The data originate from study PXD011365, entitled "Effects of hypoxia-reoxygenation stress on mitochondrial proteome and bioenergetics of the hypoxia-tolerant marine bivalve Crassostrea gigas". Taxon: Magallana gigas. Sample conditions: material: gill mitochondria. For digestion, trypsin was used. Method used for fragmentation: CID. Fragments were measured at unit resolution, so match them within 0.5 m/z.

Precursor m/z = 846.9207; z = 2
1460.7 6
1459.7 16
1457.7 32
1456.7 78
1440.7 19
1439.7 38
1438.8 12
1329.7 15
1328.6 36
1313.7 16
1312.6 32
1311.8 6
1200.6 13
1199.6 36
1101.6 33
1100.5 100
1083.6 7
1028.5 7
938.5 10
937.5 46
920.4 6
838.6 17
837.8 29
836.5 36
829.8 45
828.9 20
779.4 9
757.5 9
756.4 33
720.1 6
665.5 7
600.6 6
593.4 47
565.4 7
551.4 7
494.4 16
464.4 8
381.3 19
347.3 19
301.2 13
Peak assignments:
m/z 551.4: y5
m/z 665.5: y6 +N
m/z 779.4: y7 +N
m/z 836.5: y8 +G
m/z 937.5: y9 +T
m/z 1100.5: y10 +Y
m/z 1328.6: y12 +EV
m/z 1456.7: y13 +Q
m/z 593.4: b5
m/z 756.4: b6 +Y
m/z 1028.5: b9 +TGN
m/z 1312.6: b12 +NGI
m/z 1459.7: b13 +F
m/z 920.4: y9-NH3
m/z 1083.6: y10-NH3
m/z 1311.8: y12-NH3
m/z 1439.7: y13-NH3
m/z 720.1: y13-H2O^2+
m/z 347.3: b3-H2O
m/z 565.4: a5
m/z 381.3: y3 or y7-H2O^2+
m/z 494.4: y4 or b4
m/z 1199.6: y11 or b11
m/z 837.8: p-H2O^2+
m/z 757.5: b6 iso1
m/z 938.5: y9 iso1
m/z 1101.6: y10 iso1
m/z 1313.7: b12 iso1
m/z 1329.7: y12 iso1
m/z 1440.7: y13-NH3 iso1
m/z 1457.7: y13 iso1
m/z 1460.7: b13 iso1
Rank 1: HVQEVYTGNNGIFSK (prob. 99%)
Modified residues: none
Formula: C75H113N21O24
Explained intensity: 85%
Bond coverage: 10 of 14
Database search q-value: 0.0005
Measured neutral mass: 1691.827 Da
Order taken from the database: H1-V2, E4-V5, G11-I12, S14-K15